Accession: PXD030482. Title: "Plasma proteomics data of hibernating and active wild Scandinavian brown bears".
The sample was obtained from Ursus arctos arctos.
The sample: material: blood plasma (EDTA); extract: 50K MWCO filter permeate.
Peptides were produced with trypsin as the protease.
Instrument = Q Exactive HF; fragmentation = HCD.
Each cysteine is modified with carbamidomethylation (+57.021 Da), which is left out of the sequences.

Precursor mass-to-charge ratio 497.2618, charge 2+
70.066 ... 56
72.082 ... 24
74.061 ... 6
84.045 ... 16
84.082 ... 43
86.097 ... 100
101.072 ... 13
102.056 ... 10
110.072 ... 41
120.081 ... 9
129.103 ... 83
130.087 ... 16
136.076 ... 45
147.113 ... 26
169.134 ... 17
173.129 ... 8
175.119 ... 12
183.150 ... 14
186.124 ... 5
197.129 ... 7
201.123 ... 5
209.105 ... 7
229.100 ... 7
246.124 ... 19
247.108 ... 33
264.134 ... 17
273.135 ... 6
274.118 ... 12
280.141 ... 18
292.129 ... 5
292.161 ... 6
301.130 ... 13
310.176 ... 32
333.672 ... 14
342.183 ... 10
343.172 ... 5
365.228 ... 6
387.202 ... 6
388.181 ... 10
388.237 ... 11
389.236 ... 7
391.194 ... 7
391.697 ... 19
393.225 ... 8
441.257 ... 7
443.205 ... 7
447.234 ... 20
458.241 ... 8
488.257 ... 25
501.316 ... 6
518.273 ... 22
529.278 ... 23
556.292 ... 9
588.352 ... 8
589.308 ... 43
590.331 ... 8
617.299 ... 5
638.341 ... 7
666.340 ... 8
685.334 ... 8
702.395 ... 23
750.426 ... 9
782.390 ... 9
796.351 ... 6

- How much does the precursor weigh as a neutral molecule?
  In daltons, 992.509, from (m/z − 1.00728) × 2.

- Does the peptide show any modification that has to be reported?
  No.

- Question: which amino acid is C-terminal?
  Lysine [K].

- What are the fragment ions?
  147.11  y1
310.18  y2
447.23  y3
518.27  y4
589.31  y5
702.40  y6
292.13  b2
129.10  y1-H2O
130.09  y1-NH3
274.12  b2-H2O
387.20  b3-H2O
458.24  b4-H2O
529.28  b5-H2O
666.34  b6-H2O
333.67  b6-H2O 2+
101.07  a1
264.13  a2
488.26  precursor-H2O 2+
209.11  int. AH
273.14  int. HY-CO
280.14  int. AAH
301.13  int. HY
393.23  int. LAAH
443.21  int. AAHY
84.05  imm(Q-NH3)
84.08  imm(K-NH3)
86.10  imm(L/I)
110.07  imm(H)
136.08  imm(Y)

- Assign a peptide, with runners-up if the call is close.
  * QYLAAHYK, 0.99